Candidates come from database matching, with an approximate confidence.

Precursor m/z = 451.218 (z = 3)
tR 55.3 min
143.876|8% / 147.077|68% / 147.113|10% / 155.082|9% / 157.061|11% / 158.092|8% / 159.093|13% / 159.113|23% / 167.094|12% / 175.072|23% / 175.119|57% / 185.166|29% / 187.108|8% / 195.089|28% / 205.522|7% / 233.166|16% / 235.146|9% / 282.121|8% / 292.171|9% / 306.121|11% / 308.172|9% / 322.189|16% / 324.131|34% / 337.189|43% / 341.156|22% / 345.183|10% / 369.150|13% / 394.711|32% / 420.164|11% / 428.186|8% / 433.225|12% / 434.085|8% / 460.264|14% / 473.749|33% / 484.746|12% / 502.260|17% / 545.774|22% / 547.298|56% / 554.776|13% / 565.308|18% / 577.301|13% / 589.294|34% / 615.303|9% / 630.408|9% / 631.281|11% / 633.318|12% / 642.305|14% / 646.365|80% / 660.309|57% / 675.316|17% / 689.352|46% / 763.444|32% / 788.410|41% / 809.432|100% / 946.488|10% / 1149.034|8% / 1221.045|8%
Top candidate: SSSSGHYVSWVR
P(correct): 99%
Theoretical neutral mass: 1350.6317 Da; Cleavages seen: 9 of 11; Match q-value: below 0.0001; Protein match: Ubiquitin carboxyl-terminal hydrolase 14 (Usp14, Q9JMA1); Protein positions: 429-440; Organism: Mus musculus; Precursor neutral mass: 1350.632 Da
Annotated peaks: 147.077: a2; 157.061: b2-H2O; 158.092: y1-NH3; 159.093: W immonium; 159.113: int(VS-CO); 167.094: int(GH-CO); 175.072: b2; 175.119: y1; 187.108: int(VS); 195.089: int(GH); 282.121: int(SGH); 369.150: int(SSGH); 460.264: y3; 473.749: y7²⁺; 502.260: y8²⁺; 545.774: y9²⁺; 547.298: y4; 589.294: y10²⁺; 646.365: y5; 809.432: y6; 946.488: y7

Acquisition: The sample was obtained from Mus musculus. The peptides come from proteins digested with trypsin. Instrument used: Orbitrap Exploris 480. Fragmentation used: HCD.